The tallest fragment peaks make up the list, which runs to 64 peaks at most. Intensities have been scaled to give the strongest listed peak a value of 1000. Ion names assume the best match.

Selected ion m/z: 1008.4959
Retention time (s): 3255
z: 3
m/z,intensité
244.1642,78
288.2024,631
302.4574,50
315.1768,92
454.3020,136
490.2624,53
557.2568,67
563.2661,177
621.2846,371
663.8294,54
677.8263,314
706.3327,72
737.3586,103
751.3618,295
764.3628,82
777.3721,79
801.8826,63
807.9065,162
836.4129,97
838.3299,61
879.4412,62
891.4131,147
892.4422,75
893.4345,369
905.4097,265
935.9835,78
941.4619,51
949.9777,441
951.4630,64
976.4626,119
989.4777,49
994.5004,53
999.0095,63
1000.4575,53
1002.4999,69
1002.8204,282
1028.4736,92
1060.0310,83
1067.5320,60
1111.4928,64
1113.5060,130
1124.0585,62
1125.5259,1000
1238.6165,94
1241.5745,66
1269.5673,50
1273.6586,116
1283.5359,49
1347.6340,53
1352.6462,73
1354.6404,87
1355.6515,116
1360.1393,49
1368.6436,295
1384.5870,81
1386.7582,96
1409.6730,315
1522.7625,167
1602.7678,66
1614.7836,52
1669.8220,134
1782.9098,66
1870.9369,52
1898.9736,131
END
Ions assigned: {"288.2024": "y2", "490.2624": "y4", "706.3327": "y6", "777.3721": "y7", "891.4131": "y8", "1028.4736": "y9", "1125.5259": "y10", "563.2661": "y10^2+", "1238.6165": "y11", "1352.6462": "y12", "1409.6730": "y13", "1522.7625": "y14", "1669.8220": "y15", "1782.9098": "y16", "1060.0310": "y19^2+", "315.1768": "b3", "905.4097": "b9", "1113.5060": "b11", "557.2568": "b11^2+", "1241.5745": "b12", "621.2846": "b12^2+", "1354.6404": "b13", "677.8263": "b13^2+", "751.3618": "b14^2+", "807.9065": "b15^2+", "836.4129": "b16^2+", "893.4345": "b17^2+", "949.9777": "b18^2+", "1124.0585": "b21^2+", "1368.6436": "b26^2+", "941.4619": "b18-17^2+", "1002.8204": "p-17^3+", "1355.6515": "b13 isotope"}
Possible peptides:
* TGRPGGYTDAHQLFLGNLPHNASESDLR (99%)
PTMs: none
Elemental formula: C130H199N41O43
Share of listed intensity explained: 75%
Residues whose order the peaks leave open: T1-R3, P4-D9, A10-H11, S23-E24, S25-D26, L27-R28

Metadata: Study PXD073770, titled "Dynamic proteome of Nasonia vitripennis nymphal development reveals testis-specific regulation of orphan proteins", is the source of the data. Sample species: Nasonia vitripennis. Digestion protease: trypsin. Run on Q Exactive HF.